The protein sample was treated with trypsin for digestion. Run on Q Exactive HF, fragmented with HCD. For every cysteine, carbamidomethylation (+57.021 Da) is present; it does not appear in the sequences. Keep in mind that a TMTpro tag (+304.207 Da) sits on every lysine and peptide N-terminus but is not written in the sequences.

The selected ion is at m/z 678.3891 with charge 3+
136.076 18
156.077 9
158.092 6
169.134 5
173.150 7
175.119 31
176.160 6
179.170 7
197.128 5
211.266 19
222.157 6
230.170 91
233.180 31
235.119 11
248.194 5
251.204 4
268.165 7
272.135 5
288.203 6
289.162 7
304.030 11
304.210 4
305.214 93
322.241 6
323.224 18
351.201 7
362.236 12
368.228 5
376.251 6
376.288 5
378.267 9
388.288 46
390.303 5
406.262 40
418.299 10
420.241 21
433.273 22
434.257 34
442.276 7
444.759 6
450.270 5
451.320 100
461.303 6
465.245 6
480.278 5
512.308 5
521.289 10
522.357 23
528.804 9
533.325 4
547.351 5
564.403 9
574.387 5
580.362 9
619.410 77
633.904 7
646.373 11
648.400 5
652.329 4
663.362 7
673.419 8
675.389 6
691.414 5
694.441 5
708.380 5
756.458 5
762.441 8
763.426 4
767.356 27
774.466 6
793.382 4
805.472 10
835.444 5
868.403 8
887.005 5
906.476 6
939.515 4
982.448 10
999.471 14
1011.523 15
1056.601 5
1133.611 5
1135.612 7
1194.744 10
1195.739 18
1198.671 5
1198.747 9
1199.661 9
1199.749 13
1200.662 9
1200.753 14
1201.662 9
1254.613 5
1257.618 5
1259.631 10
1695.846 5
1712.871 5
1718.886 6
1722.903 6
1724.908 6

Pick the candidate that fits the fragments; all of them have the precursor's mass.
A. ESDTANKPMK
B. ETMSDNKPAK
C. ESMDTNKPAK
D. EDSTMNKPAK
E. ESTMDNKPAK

Option C. Number of matched b and y ions: 3 for A, 6 for B, 11 for C, 6 for D and 7 for E.

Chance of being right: 99%
Marked peaks: 451.32 -> y1, 305.21 -> whole tag, 619.41 -> y3, 406.26 -> a1, 434.26 -> b1, 767.36 -> b4, 522.36 -> y2, 521.29 -> b2, 982.45 -> b6, 868.40 -> b5, 633.90 -> y6^2+, 648.40 -> internal TNK, 691.41 -> y7^2+, 763.43 -> internal DTNK, 652.33 -> b3